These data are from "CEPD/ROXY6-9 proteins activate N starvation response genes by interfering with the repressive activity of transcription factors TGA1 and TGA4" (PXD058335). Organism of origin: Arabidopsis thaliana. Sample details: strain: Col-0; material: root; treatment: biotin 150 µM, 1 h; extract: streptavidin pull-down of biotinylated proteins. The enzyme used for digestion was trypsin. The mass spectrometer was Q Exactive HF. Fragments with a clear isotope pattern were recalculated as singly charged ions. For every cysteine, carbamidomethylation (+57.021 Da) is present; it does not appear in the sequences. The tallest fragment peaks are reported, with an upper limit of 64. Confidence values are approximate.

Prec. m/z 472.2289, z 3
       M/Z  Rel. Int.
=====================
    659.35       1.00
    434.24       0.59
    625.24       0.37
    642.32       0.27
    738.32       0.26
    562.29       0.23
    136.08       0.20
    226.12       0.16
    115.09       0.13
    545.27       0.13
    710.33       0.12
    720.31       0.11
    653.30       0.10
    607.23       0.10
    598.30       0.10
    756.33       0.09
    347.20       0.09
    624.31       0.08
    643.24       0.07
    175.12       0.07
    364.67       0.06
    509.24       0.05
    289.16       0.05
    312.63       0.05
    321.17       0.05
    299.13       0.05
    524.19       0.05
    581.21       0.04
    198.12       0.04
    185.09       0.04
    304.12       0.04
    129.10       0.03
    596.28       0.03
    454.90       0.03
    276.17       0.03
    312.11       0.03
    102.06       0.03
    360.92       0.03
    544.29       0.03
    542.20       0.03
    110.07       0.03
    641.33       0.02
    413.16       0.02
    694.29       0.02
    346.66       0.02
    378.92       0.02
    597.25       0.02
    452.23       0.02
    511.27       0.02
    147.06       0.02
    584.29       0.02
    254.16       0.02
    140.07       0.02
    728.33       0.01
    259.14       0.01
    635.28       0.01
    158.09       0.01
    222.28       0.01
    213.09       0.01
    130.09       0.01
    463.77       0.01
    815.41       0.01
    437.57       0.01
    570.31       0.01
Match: E(+14.02)TCHTLPQSATR, likely, 80%
Precursor neutral mass: 1413.665 Da
Peak assignments:
* 110.07 = imm(H)
* 158.09 = y1-NH3
* 175.12 = y1
* 198.12 = int(PQ-CO)
* 226.12 = int(PQ)
* 259.14 = y2-NH3
* 276.17 = y2
* 321.17 = y6-H2O^2
* 347.20 = y3
* 434.24 = y4
* 524.19 = b4-H2O
* 542.20 = b4
* 544.29 = y5-H2O
* 545.27 = y5-NH3
* 562.29 = y5
* 625.24 = b5-H2O
* 642.32 = y6-NH3
* 659.35 = y6
* 728.33 = a6
* 738.32 = b6-H2O
* 756.33 = b6